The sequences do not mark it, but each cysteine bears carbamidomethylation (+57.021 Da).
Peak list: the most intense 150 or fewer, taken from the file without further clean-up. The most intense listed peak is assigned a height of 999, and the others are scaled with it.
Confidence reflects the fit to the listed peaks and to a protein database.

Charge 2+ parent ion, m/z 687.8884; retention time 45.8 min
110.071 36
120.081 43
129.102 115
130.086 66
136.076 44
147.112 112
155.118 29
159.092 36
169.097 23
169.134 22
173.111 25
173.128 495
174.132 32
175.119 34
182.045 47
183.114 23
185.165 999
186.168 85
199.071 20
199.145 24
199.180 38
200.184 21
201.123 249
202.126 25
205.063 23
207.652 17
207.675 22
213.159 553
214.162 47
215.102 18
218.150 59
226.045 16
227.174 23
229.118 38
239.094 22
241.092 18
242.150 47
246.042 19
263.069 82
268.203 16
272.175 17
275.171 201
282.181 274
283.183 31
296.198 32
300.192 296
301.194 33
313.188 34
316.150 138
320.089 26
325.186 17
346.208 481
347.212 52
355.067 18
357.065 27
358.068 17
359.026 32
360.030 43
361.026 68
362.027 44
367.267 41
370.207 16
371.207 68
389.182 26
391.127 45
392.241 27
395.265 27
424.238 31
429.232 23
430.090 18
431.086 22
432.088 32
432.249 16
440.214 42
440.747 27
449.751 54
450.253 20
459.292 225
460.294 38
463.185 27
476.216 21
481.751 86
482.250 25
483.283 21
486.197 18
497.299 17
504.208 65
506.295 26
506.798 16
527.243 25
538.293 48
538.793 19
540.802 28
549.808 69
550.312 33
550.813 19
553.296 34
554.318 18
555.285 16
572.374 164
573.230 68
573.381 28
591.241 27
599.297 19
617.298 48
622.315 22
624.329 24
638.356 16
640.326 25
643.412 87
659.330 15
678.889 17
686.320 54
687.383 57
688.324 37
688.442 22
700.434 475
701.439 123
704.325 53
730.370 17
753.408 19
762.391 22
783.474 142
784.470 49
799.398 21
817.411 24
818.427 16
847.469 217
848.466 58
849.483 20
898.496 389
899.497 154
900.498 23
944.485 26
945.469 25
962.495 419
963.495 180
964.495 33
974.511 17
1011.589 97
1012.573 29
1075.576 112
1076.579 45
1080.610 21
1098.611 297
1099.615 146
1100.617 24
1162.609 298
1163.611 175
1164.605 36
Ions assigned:
ion	m/z
y1	147.112
y2	218.150
y3	275.171
y4	346.208
y5	459.292
y6	572.374
y7	643.412
y8	700.434
y9	847.469
y9++	424.238
y10	962.495
y10++	481.751
y11	1075.576
y11++	538.293
y12	1162.609
y13++	638.356
b2	213.159
b3	300.192
y1-H2O	129.102
y1-NH3	130.086
y2-NH3	201.123
y9-CH4SO	783.474
y9-CH4SO++	392.241
y10-CH4SO	898.496
y10-H2O	944.485
y10-NH3	945.469
y10-CH4SO++	449.751
y11-CH4SO++	506.295
y12-CH4SO	1098.611
b3-H2O	282.181
b4-H2O	395.265
a2	185.165
internal-LI-CO	199.180
internal-M(ox)G	205.063
internal-LI	227.174
internal-LD	229.118
internal-GAL	242.150
internal-DM(ox)	263.069
internal-IAGA	313.188
internal-SLD	316.150
internal-DM(ox)G	320.089
internal-M(ox)GAL	389.182
internal-DM(ox)GA	391.127
internal-LSLD	429.232
internal-SLDM(ox)	463.185
a2 13C	186.168
y2-NH3 13C	202.126
b2 13C	214.162
b3-H2O 13C	283.183
b3 13C	301.194
y4 13C	347.212
y10-CH4SO++ 13C	450.253
y5 13C	460.294
y10++ 13C	482.250
y11-CH4SO++ 13C	506.798
y11++ 13C	538.793
y6 13C	573.381
y8 13C	701.439
y9 13C	848.466
y10-CH4SO 13C	899.497
y10-CH4SO 13C2	900.498
y10 13C	963.495
y10 13C2	964.495
y11 13C	1076.579
y12-CH4SO 13C	1099.615
y12-CH4SO 13C2	1100.617
y12 13C	1163.611
y12 13C2	1164.605
Peptide matches:
- VLSLDM(ox)GALIAGAK [very high]
Elemental formula: C60H107N15O19S
Measured neutral mass: 1373.762 Da

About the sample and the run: Proteins were subjected to digestion with trypsin. Instrument: Q Exactive (fragmentation by HCD).